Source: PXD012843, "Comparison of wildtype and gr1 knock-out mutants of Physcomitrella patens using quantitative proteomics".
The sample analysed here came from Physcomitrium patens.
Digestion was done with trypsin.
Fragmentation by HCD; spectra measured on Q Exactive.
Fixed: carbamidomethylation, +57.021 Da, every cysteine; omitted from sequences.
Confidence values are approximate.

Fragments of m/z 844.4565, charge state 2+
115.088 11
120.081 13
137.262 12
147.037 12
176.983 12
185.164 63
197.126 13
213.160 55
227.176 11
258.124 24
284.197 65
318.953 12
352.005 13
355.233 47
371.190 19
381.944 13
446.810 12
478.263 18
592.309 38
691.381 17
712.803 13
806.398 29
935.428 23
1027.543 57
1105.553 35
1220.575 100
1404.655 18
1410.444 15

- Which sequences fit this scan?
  {"LVAAIDGLEDVGGPSFK": "90%"}

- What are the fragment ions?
  120.081: immonium F | 185.164: a2 | 213.160: b2 | 284.197: b3 | 355.233: b4 | 371.190: internal-AAID | 478.263: y4 | 592.309: y6 | 691.381: y7 | 806.398: y8 | 1105.553: y11 | 1220.575: y12

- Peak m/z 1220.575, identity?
  You are looking at y12 at m/z 1220.575, which corresponds to the last 12 residues (DGLEDVGGPSFK), charge 1+.

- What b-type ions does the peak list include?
  b2, b3 and b4.